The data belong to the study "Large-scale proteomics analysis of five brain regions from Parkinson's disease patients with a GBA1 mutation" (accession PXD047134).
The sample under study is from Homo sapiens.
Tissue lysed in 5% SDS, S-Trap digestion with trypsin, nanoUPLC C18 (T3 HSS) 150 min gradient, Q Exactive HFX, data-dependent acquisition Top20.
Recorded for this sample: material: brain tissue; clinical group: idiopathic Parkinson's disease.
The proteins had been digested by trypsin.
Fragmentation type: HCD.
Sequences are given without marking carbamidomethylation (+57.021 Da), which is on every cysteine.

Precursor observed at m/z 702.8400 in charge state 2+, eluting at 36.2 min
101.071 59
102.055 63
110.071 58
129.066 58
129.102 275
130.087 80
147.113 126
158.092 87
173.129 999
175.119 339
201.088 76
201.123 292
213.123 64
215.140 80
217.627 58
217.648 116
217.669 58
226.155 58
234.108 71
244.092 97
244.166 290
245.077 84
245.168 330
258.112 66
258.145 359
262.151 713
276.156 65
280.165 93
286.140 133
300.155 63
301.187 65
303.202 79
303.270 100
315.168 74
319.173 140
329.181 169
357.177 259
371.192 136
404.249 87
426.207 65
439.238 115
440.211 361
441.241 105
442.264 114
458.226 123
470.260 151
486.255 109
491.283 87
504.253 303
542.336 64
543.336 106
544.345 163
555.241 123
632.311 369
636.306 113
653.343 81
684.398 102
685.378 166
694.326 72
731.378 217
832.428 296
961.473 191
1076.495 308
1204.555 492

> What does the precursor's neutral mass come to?
A neutral mass of 1403.665 Da follows from (m/z − 1.00728) × 2.

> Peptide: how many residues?
It contains 14 residues.

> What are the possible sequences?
{"SIGADETVQGQGSR": 0.99}

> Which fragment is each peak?
101.071 immonium Q; 102.055 immonium E; 129.066 int GA; 158.092 y1-17; 173.129 a2; 175.119 y1; 201.123 b2; 244.092 int GAD; 245.077 int DE; 258.145 b3; 262.151 y2; 301.187 a4; 319.173 y3; 329.181 b4; 357.177 int IGAD; 458.226 int ETVQ; 504.253 y5; 555.241 b6-18; 632.311 y6; 694.326 p-17^2; 731.378 y7; 832.428 y8; 961.473 y9; 1076.495 y10; 1204.555 y12

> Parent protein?
E3 ubiquitin-protein ligase HECW1 (HECW1, Q76N89), residues 189 to 202.

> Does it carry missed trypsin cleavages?
Zero missed sites.

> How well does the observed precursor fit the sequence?
The error is +1.0 ppm, given a calculated m/z of 702.8393.